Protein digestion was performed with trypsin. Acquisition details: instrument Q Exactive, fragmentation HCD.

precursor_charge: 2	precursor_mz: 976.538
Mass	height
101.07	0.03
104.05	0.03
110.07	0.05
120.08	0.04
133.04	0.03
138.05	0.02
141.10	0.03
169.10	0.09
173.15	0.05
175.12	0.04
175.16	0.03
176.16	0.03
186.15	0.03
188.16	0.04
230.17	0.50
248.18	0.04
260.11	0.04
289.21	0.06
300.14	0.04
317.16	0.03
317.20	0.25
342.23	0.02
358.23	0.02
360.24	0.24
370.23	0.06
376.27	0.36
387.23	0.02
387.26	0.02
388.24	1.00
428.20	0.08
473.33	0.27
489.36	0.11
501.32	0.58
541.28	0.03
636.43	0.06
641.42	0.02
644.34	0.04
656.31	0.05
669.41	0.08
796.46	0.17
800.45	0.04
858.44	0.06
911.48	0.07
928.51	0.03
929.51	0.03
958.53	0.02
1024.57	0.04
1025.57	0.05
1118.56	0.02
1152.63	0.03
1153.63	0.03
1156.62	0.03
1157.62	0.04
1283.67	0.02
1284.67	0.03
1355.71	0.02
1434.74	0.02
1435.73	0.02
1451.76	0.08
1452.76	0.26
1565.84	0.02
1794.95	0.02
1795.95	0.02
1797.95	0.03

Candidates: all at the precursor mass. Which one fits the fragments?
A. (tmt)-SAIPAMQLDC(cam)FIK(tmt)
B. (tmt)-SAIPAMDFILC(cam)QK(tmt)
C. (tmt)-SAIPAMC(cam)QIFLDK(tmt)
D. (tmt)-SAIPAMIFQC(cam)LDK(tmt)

A, sequence (tmt)-SAIPAMQLDC(cam)FIK(tmt).

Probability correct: 99%
Fragment matches:
Imm-Q 101.07
Imm-M 104.05
Imm-F 120.08
Imm-C(cam) 133.04
internal PA-CO 141.10
internal PA 169.10
intact tag 230.17
internal MQ 260.11
a1 289.21
internal PAM 300.14
b1 317.20
a2 360.24
b2-H2O 370.23
y1 376.27
b2 388.24
internal PAMQ 428.20
a3 473.33
y2 489.36
b3 501.32
internal PAMQL 541.28
y3 636.43
a5 641.42
internal PAMQLD 656.31
b5 669.41
y4 796.46
b6 800.45
y5 911.48
b7 928.51
b7+i 929.51
y6 1024.57
y6+i 1025.57
y7 1152.63
y7+i 1153.63
b9 1156.62
b9+i 1157.62
y8 1283.67
y10 1451.76